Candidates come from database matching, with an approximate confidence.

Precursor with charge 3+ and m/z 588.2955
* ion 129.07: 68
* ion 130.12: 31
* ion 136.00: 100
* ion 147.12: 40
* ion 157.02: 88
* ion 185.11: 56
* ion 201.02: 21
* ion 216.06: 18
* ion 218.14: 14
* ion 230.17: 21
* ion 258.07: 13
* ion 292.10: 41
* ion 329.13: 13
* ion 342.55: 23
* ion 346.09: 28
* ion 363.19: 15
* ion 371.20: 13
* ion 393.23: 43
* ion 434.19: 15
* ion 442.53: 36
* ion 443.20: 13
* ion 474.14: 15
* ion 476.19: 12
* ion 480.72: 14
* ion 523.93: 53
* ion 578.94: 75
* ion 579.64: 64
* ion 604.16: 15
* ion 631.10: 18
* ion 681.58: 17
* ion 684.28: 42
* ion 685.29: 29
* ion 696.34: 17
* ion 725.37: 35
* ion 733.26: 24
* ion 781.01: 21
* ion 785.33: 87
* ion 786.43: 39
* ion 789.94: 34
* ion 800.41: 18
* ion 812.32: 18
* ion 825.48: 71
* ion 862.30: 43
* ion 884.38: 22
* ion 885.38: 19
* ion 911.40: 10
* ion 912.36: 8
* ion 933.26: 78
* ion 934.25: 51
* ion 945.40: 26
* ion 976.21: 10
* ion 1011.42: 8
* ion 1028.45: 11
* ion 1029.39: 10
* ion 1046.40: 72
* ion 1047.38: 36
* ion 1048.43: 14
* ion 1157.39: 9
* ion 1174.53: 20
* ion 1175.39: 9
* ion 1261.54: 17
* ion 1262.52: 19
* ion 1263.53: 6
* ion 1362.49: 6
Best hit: IAESTSQLAEEEEKAK (0.99)
Monoisotopic mass: 1761.8632 Da
Backbone bonds with an ion: 14 of 15
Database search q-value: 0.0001
Neutral mass: 1761.865 Da
Fragment annotation: {"147.12": "y1 +K", "218.14": "y2 +A", "346.09": "y3 +K", "604.16": "y5 +EE", "733.26": "y6 +E", "862.30": "y7 +E", "933.26": "y8 +A", "1046.40": "y9 +L", "523.93": "y9 2+", "1174.53": "y10 +Q", "1261.54": "y11 +S", "631.10": "y11 2+", "1362.49": "y12 +T", "681.58": "y12 2+", "725.37": "y13 2+ +S", "789.94": "y14 2+ +E", "825.48": "y15 2+ +A", "185.11": "b2 +IA", "129.07": "y1-H2O", "329.13": "y3-NH3", "1028.45": "y9-H2O", "781.01": "y14-H2O 2+", "812.32": "b8-H2O", "157.02": "a2", "474.14": "a5", "201.02": "y2-NH3 or b4 2+", "934.25": "y8 M+1", "1047.38": "y9 M+1", "1175.39": "y10 M+1"}

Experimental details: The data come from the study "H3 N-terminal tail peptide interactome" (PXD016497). Sample organism: Xenopus laevis. Sample details: material: egg extract; extract: biotinylated H3.3 N-terminal tail peptide pull-down, streptavidin beads. Proteolysis: trypsin. Run on Orbitrap Fusion, fragmented with HCD. Fragment tolerance: 0.5 m/z.